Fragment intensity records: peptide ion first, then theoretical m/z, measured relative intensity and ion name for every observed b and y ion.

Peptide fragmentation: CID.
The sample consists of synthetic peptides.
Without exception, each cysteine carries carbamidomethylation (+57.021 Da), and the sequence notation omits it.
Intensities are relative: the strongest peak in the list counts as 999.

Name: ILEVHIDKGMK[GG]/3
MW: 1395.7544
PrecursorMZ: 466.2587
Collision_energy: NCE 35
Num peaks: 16
227.1754 150 b2
261.1557 50 y1
296.6763 10 b5(2+)
356.2180 20 b3
403.2155 110 y6(2+)
449.2177 40 y3
455.2864 50 b4
471.7449 40 y7(2+)
521.2791 80 y8(2+)
568.8102 40 b10(2+)
577.3126 380 y4
585.8004 999 y9(2+)
592.3453 40 b5
642.3425 769 y10(2+)
692.3396 20 y5
805.4236 20 y6

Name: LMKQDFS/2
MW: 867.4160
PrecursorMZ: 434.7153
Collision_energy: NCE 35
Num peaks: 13
245.1318 200 b2
253.1183 70 y2
312.6530 20 y5(2+)
368.1452 559 y3
373.2268 140 b3
378.1733 30 y6(2+)
382.1940 509 b6(2+)
496.2038 30 y4
501.2854 40 b4
616.3123 140 b5
624.2988 999 y5
755.3392 190 y6
763.3807 250 b6

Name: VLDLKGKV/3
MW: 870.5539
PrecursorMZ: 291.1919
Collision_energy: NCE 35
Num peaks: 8
213.1598 60 b2
272.6945 999 y5(2+)
285.1865 20 b5(2+)
303.2027 20 y3
328.1867 330 b3
330.2080 160 y6(2+)
377.7447 10 b7(2+)
386.7500 679 y7(2+)

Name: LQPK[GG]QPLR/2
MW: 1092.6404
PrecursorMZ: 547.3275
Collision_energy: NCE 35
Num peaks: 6
242.1499 110 b2
385.2558 20 y3
426.7561 999 y6(2+)
490.7854 20 y7(2+)
513.3143 20 y4
852.5050 420 y6

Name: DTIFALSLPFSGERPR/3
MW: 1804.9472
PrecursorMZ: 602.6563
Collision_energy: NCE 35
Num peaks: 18
217.0819 30 b2
330.1660 50 b3
424.7223 20 y7(2+)
473.2487 120 y8(2+)
477.2344 60 b4
529.7907 839 y9(2+)
548.2715 100 b5
557.3154 40 y4
573.3067 979 y10(2+)
629.8488 360 y11(2+)
661.3555 220 b6
665.3673 420 y12(2+)
738.9016 999 y13(2+)
748.3876 220 b7
767.8986 70 b14(2+)
795.4435 330 y14(2+)
848.4373 90 y7
861.4716 30 b8

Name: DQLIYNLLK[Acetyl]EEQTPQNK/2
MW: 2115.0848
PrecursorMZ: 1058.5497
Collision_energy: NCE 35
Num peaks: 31
357.1768 100 b3
389.2143 20 y3
470.2609 100 b4
486.2671 999 y4
572.3240 10 b9(2+)
587.3148 370 y5
633.3243 60 b5
685.3698 10 y11(2+)
715.3734 140 y6
747.3672 50 b6
815.9198 30 b13(2+)
823.9229 30 y13(2+)
844.4159 400 y7
860.4512 170 b7
880.4649 30 y14(2+)
928.4755 70 b15(2+)
937.0069 60 y15(2+)
973.4585 729 y8
985.4969 30 b16(2+)
1001.0362 10 y16(2+)
1143.5641 769 y9
1256.6481 350 y10
1272.6835 220 b10
1369.7322 120 y11
1401.7261 170 b11
1483.7751 190 y12
1529.7845 250 b12
1630.8323 749 b13
1646.8384 230 y13
1759.9225 30 y14
1855.9436 20 b15